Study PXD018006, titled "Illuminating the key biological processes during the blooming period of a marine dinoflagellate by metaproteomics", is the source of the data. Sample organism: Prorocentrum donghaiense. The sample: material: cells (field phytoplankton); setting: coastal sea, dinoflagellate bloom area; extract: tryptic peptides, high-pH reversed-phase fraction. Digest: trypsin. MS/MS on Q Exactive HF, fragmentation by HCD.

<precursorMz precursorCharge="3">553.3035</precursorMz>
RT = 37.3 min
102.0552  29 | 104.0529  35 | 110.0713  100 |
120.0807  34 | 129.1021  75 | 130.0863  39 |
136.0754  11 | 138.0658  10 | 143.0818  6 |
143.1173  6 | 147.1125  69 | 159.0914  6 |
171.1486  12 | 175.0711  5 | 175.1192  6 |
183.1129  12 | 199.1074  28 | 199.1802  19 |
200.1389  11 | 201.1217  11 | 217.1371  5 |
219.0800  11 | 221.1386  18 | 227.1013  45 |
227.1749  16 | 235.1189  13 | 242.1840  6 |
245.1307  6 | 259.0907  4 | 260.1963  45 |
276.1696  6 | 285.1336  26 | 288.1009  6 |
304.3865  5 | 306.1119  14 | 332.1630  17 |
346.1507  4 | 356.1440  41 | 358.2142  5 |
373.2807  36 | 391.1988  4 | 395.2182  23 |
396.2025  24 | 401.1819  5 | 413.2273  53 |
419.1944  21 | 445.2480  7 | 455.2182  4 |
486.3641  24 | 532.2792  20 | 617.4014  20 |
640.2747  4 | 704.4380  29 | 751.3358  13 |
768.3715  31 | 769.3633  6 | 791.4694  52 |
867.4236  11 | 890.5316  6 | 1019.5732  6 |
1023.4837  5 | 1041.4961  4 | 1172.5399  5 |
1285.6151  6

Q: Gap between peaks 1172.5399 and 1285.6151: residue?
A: They sit 113.0752 apart, and that matches leucine or isoleucine (L/I) (residue mass 113.0841).

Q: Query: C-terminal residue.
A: Lysine [K].

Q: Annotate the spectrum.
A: 147.11 [y1 +K], 260.20 [y2 +L], 373.28 [y3 +L], 486.36 [y4 +I], 617.40 [y5 +M], 704.44 [y6 +S], 791.47 [y7 +S], 890.53 [y8 +V], 1019.57 [y9 +E], 276.17 [b2 +KF], 413.23 [b3 +H], 768.37 [b6 +PEE], 867.42 [b7 +V], 1041.50 [b9 +SS], 1172.54 [b10 +M], 1285.62 [b11 +I], 129.10 [y1-H2O], 130.09 [y1-NH3], 242.18 [y2-H2O], 395.22 [b3-H2O], 396.20 [b3-NH3], 751.34 [b6-NH3], 1023.48 [b9-H2O], 175.07 [internal SS], 199.11 [internal PE-CO], 199.18 [internal IL-CO], 217.14 [internal MI-CO], 219.08 [internal SM], 227.10 [internal PE], 227.17 [internal IL], 235.12 [internal HP], 245.13 [internal MI], 259.09 [internal EE], 285.13 [internal FH], 288.10 [internal SSM-H2O], 306.11 [internal SSM], 332.16 [internal SMI], 356.14 [internal PEE], 358.21 [internal MIL], 419.19 [internal SSMI], 445.25 [internal SMIL], 102.06 [imm E], 104.05 [imm M], 110.07 [imm H], 120.08 [imm F]

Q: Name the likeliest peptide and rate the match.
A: KFHPEEVSSMILLK
Estimated probability: 0.99
Could also be: -

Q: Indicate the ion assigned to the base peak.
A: Identity of m/z 110.0713: imm H - the immonium ion of histidine.

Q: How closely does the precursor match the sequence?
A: That is an error of -1.4 ppm, since the calculated m/z is 553.3042.

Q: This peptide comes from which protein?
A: Heat shock protein 70 (PCOR1329_LOCUS26384, A0ABN9S5Q2, Prorocentrum cordatum), residues 149 to 162; it is shared, with other genes numbering 3.

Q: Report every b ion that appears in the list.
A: b2, b3, b6, b7, b9, b10 and b11.